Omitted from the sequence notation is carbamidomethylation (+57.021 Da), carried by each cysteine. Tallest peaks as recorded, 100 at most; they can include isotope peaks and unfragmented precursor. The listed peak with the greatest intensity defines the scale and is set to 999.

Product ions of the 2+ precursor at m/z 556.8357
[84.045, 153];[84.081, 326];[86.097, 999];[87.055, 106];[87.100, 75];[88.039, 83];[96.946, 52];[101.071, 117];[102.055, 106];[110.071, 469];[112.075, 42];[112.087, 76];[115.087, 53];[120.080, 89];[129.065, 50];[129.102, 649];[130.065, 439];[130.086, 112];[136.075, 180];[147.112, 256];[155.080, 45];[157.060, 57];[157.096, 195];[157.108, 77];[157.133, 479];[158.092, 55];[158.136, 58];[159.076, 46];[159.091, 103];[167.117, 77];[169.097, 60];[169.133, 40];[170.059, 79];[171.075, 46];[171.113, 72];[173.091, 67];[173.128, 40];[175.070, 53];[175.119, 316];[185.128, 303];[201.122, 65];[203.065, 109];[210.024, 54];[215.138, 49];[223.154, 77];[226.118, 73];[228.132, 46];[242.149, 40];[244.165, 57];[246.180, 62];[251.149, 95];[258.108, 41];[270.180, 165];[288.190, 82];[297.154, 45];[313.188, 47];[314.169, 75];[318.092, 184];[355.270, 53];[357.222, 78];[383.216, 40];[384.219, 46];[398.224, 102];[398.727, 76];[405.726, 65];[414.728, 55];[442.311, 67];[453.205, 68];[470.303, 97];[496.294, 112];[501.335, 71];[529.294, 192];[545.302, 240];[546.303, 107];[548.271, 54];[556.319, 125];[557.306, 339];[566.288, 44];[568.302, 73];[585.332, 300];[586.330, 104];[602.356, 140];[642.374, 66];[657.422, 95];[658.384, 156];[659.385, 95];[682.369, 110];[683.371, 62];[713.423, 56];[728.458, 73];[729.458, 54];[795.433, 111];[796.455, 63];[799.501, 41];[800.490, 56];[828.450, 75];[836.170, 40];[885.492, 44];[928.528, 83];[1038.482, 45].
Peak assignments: 147.112 [y(1) +K]; 246.180 [y(2) +V]; 501.335 [y(4) +K(fo)V]; 657.422 [y(6) +GV]; 728.458 [y(7) +A]; 799.501 [y(8) +A]; 928.528 [y(9) +E]; 185.128 [b(2) +AL]; 314.169 [b(3) +E]; 129.102 [y(1)-H2O]; 130.086 [y(1)-NH3]; 167.117 [b(2)-H2O]; 157.133 [a(2)]; 228.132 [internal AGV]; 313.188 [internal GVK(fo)]; 384.219 [internal AGVK(fo)]; 84.045 [imm E-H2O]; 84.081 [imm K-NH3]; 86.097 [imm L/I]; 102.055 [imm E]; 87.100 [imm L/I M+1]; 158.136 [a(2) M+1]; 729.458 [y(7) M+1]
Putative IDs:
  ALEAAGVK(fo)VVK, probability 75%
  something else, probability 25%

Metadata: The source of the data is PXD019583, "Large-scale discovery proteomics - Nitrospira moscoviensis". Source organism: Nitrospira moscoviensis. Recorded for this sample: run type: fraction series; strain: M-1; genome: NZ_CP011801.1; material: cells; medium: NOB mineral salts medium with nitrite; setting: membrane bioreactor, steady state; extract: soluble protein fraction, high pH reversed-phase fractionated; fraction: high pH fraction 3. Digested with trypsin. The instrument in this experiment was Q Exactive.